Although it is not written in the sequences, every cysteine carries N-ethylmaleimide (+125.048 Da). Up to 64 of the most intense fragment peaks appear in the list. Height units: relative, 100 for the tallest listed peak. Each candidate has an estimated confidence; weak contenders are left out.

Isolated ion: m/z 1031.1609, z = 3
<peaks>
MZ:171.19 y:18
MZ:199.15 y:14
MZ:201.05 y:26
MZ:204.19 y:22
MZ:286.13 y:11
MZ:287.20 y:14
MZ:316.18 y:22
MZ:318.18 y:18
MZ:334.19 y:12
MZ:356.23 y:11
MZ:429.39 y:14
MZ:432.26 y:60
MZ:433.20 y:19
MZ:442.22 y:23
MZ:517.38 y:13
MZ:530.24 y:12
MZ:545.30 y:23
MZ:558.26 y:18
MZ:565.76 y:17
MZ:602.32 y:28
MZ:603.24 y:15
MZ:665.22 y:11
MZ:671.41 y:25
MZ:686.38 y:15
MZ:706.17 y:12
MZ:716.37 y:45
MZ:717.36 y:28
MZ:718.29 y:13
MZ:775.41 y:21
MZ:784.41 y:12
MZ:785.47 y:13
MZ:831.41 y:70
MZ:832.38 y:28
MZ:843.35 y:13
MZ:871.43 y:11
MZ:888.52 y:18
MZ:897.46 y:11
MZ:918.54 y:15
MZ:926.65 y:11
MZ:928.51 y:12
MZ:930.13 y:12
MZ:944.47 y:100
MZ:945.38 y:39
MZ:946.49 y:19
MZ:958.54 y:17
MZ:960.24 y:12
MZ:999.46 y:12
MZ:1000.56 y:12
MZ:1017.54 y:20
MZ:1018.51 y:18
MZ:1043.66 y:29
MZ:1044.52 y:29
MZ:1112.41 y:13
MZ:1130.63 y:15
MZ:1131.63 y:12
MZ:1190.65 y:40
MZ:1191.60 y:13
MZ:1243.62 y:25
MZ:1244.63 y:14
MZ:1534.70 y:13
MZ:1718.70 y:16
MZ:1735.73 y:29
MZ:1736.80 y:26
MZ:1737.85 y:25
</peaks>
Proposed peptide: VADSSPFALELLISDDCFVLDNGLCGK 99%
Mass error: +1.4 ppm | Explained intensity: 59% | Bonds covered: 17 of 26 | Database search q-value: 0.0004 | Species: Homo sapiens | Neutral mass: 3090.461 Da
Fragment annotation: 944.47 [y8]; 831.41 [y7]; 432.26 [y3]; 716.37 [y6]; 1190.65 [y10]; 945.38 [y8 iso1]; 1043.66 [y9]; 1735.73 [y14]; 832.38 [y7 iso1]; 602.32 [y5]; 1736.80 [y14 iso1]; 1243.62 [b12]; 442.22 [b5-H2O]; 545.30 [y4]; 204.19 [y2]; 775.41 [b8]; 1017.54 [b10]; 433.20 [y3 iso1]; 171.19 [b2]; 888.52 [b9]; 1718.70 [y14-NH3]; 686.38 [b7-H2O]; 1130.63 [b11]; 1244.63 [b12 iso1]; 1191.60 [y10 iso1]; 1131.63 [b11 iso1]; 999.46 [b10-H2O]; 286.13 [b3]

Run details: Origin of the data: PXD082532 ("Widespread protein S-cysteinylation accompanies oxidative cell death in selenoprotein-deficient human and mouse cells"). Species in the dataset: Homo sapiens and Mus musculus. The study asks whether disrupting selenocysteine metabolism upstream of GPX4 drives oxidative cell death, measuring protein S-cysteinylation. PSTK-knockout human HT-1080 cells and Txnrd1-knockout mouse Pfa1 cells were treated with or without buthionine sulfoximine to deplete glutathione, in the presence of liproxstatin-1, and cysteinylated, NEM-capped and unmodified cysteines were quantified in the same run. The sample: extract: in-gel tryptic digest. Digested with trypsin. MS/MS on Orbitrap Fusion Lumos, fragmentation by HCD. The fragment scans are low resolution (about ±0.5 m/z).